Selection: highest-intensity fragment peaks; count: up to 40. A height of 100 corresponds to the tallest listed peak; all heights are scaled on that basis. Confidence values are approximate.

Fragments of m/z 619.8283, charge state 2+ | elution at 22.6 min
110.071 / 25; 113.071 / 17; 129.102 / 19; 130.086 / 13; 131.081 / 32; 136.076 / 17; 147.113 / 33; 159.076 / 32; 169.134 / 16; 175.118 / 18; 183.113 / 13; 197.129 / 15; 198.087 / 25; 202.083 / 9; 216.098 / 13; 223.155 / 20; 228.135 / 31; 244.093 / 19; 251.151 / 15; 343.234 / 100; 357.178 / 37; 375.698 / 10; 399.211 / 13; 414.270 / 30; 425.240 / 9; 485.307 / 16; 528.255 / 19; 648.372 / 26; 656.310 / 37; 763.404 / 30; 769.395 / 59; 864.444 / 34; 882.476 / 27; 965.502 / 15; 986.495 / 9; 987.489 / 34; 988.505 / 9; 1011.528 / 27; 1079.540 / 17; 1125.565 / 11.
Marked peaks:
175.118  y1 +R
399.211  y3 +HS
528.255  y4 +E
656.310  y5 +Q
769.395  y6 +L
882.476  y7 +L
1011.528  y8 +E
1125.565  y9 +N
228.135  b2 +LN
357.178  b3 +E
110.071  imm(H)
ID: LNELLQEHSR
Posterior probability: 0.99
Formula: C52H87N17O18
Monoisotopic mass: 1237.6415 Da
Error: +0.4 ppm
Protein: Solute carrier family 12 member 1 (SLC12A1, Q13621)
Location: 1039-1048
Protein's organism: Homo sapiens

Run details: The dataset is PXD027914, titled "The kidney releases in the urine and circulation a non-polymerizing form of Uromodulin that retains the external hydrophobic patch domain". The material is from Homo sapiens. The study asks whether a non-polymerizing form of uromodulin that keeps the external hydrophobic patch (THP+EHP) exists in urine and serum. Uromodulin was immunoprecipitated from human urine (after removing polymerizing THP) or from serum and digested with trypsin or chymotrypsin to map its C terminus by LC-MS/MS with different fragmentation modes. Experimental condition: material: urine; method: Orbitrap Exploris 480, FAIMS 3 compensation voltages, 180 min gradient. Digestion protease: trypsin. Fragmentation by HCD.